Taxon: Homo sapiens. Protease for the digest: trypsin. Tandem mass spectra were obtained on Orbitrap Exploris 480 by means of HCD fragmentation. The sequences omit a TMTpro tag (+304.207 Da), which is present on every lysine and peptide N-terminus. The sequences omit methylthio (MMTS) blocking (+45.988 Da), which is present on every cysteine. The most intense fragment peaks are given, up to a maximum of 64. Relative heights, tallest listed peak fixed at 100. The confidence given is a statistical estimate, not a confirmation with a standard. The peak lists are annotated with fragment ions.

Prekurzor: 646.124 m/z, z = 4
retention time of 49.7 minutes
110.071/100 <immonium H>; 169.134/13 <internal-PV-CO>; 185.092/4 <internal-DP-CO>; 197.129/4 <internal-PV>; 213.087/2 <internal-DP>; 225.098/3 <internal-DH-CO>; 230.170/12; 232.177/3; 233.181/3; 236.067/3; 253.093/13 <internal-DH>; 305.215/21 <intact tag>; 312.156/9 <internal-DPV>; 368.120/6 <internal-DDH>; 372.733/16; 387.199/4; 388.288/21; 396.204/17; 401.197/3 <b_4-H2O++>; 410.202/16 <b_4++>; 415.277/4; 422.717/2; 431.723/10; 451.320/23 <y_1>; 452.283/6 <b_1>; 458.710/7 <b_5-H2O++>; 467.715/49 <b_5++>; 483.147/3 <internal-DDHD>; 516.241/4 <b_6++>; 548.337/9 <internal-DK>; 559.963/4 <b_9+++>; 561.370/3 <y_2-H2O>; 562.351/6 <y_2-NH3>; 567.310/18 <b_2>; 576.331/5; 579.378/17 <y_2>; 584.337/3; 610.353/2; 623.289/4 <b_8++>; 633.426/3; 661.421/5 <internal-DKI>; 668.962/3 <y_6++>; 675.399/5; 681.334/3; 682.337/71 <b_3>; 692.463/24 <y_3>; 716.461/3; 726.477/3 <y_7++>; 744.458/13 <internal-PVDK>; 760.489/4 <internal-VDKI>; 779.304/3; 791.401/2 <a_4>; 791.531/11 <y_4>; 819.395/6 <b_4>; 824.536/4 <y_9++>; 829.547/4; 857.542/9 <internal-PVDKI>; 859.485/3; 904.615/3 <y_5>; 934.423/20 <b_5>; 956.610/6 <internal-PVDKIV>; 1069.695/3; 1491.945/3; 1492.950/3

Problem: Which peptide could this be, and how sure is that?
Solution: FDDHDPVDKIVLQK
Certainty: 0.99
Lower-ranked matches: n/a